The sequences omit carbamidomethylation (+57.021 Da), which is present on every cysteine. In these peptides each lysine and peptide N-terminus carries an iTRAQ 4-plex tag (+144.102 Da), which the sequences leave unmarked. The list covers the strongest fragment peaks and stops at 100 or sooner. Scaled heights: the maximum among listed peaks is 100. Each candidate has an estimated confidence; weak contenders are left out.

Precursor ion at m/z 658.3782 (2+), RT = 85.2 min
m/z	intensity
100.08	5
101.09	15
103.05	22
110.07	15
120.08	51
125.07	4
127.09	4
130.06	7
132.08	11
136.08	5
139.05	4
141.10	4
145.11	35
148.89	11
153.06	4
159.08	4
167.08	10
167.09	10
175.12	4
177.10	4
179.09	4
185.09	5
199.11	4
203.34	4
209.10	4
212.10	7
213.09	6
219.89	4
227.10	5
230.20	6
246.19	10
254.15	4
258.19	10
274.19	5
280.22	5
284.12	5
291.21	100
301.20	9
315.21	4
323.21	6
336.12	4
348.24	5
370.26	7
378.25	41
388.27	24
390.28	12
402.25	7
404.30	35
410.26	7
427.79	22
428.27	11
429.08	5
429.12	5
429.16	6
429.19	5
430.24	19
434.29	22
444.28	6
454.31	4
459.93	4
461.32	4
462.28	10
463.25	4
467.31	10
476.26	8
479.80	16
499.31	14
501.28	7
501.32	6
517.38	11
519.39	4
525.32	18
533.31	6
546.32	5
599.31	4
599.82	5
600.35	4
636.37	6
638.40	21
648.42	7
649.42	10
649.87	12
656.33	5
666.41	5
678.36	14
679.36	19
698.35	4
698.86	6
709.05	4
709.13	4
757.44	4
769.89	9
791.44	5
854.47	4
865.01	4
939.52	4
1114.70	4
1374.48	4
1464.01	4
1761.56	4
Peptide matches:
- LGFTDLFSK (confident)
Chemical formula: C57[13C]6H98N12[15N]2O16; Error: -0.7 ppm; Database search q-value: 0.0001; Source protein: Kallistatin (SERPINA4, P29622); Location: 336-344; Species: Homo sapiens
Interpreted peaks:
- 291.21: y1
- 378.25: y2
- 525.32: y3
- 638.40: y4
- 854.47: y6
- 501.28: y7++
- 258.19: b1
- 315.21: b2
- 462.28: b3
- 678.36: b5
- 791.44: b6
- 274.19: y1-NH3
- 444.28: b3-H2O
- 230.20: a1
- 434.29: a3
- 120.08: immonium F
- 145.11: intact tag

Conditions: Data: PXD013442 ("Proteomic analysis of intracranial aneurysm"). The sample under study is from Homo sapiens. Recorded for this sample: material: brain vessel tissue; groups in itraq mix: control and three intracranial aneurysm subgroups (pooled). Digest: trypsin. Acquisition details: instrument LTQ Orbitrap, fragmentation HCD.